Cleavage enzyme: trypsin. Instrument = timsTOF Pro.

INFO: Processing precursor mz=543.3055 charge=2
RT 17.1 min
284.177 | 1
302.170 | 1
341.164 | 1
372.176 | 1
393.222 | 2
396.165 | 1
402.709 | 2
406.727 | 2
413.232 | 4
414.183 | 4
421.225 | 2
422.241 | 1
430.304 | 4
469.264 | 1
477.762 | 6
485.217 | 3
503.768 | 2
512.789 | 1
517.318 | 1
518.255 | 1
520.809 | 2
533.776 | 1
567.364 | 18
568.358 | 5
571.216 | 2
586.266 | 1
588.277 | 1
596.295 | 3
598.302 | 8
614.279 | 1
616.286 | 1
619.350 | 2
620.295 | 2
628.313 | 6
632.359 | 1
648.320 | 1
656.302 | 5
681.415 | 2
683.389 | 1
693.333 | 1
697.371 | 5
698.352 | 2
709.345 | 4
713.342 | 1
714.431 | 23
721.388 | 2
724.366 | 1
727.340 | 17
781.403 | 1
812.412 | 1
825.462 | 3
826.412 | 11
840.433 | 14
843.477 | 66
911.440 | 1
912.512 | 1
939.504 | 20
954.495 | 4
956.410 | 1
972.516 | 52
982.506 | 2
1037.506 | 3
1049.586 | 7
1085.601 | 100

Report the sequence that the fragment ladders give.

The precursor sits at m/z 543.3055 with charge 2+, so the neutral mass is 1084.596 Da.

y series (read from the C-terminus; start 19.018, water plus a proton):
y? 430.304: +411.286 = an unread stretch
y? 567.364: +137.060 = H
y? 714.431: +147.067 = F
y? 843.477: +129.046 = E
y? 972.516: +129.039 = E
From: last y ion; to: whole peptide (MH+); difference: 113.09 = L/I

b series | from N-terminus | start H+ (1.007):
b? 372.176: +371.169 = an unread stretch
b? 656.302: +284.126 = a gap that fits F + H (order open)
b? 727.340: +71.038 = A
b? 840.433: +113.093 = L/I
b? 939.504: +99.071 = V
From the last b ion to the whole peptide (MH+ - H2O): 128.09 = K

The matched peptide is LEEFHAIVK, calculated mass 1084.592 Da. Caveat: nothing in these steps tells L from I.

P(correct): 0.99
Peak labels:
372.18 → b3
413.23 → y7-H2O++
422.24 → y7++
430.30 → y4
477.76 → y8-H2O++
485.22 → internal EFHA
567.36 → y5
628.31 → a5
656.30 → b5
714.43 → y6
727.34 → b6
825.46 → y7-H2O
840.43 → b7
843.48 → y7
939.50 → b8
954.50 → y8-H2O
972.52 → y8
1085.60 → p